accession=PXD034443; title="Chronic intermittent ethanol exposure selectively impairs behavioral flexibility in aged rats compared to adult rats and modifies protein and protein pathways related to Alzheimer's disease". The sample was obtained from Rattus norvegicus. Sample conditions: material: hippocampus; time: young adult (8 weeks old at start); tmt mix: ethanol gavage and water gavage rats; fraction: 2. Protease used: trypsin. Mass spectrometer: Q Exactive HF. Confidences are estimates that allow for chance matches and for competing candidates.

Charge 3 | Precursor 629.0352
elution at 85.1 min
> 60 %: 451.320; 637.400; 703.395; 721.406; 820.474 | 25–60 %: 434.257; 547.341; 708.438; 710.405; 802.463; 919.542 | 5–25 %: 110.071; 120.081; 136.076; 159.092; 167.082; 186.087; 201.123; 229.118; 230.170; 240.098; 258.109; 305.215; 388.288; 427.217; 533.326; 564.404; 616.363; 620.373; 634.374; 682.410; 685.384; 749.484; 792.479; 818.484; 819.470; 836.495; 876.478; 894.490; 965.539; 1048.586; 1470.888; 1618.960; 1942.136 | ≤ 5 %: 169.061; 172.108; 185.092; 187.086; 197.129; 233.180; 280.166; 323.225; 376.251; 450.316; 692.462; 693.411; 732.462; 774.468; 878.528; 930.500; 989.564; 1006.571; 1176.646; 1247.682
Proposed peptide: [TMTpro]-ELYPSLEGQLK[TMTpro] (0.99)
Mods: a TMTpro tag on the N-terminus and a TMTpro tag on K11 | Calculated mass: 1884.0854 Da | Error: -0.8 ppm | Order not shown by the fragments: P4-S5
Ions assigned: 451.32 y1; 710.41 b3; 547.34 b2; 434.26 b1; 564.40 y2; 876.48 b5-18; 894.49 b5; 749.48 y4; 682.41 a3; 136.08 immonium Y; 305.22 whole tag; 427.22 int PSLE; 878.53 y5; 732.46 y4-17; 692.46 y3; 989.56 b6-18
Likely interfering peptide: [TMTpro]-EVTSVVEQAWK[TMTpro], charge 3, m/z 628.70; its peaks: 533.33 b2; 634.37 b3; 637.40 y2; 708.44 y3; 721.41 b4; 820.47 b5; 836.50 y4; 919.54 b6; 965.54 y5; 1048.59 b7; 1176.65 b8; 1247.68 b9